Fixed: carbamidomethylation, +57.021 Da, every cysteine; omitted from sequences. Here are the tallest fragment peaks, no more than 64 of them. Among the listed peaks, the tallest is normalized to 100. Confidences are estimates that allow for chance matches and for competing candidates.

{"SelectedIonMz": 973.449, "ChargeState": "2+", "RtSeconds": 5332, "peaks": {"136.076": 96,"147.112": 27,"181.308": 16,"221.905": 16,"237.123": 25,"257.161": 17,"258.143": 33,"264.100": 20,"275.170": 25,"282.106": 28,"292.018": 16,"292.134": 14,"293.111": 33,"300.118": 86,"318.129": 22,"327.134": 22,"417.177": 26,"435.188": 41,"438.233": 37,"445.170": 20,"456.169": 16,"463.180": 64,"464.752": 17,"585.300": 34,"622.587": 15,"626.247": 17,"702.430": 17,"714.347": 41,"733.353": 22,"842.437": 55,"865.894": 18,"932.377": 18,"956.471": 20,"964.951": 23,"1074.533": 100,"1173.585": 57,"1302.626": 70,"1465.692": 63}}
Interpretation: ESTYYEVTMKEFYQK
Estimated probability: 99%
Modified residues: none; Formula: C89H128N18O29S; Calculated mass: 1944.8815 Da; Cleavages seen: 11 of 14; Species: Bacillus atrophaeus; Neutral mass: 1944.883 Da; Stretches of unproven order: E1-T3, T8-M9
Ions assigned: 147.112 (y1) | 275.170 (y2) | 438.233 (y3) | 585.300 (y4) | 714.347 (y5) | 842.437 (y6) | 1074.533 (y8) | 1173.585 (y9) | 1302.626 (y10) | 1465.692 (y11) | 733.353 (y11++) | 318.129 (b3) | 257.161 (y2-H2O) | 258.143 (y2-NH3) | 300.118 (b3-H2O) | 463.180 (b4-H2O) | 626.247 (b5-H2O) | 293.111 (internal YE) | 327.134 (internal YY) | 136.076 (Imm-Y)

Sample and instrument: Biological source: Bacillus atrophaeus ATCC 9372. Sample conditions: strain: ATCC 9372; material: spores; extract: SDS-PAGE single band, trypsin digest. For digestion, trypsin was used. The spectra were recorded on Q Exactive HF.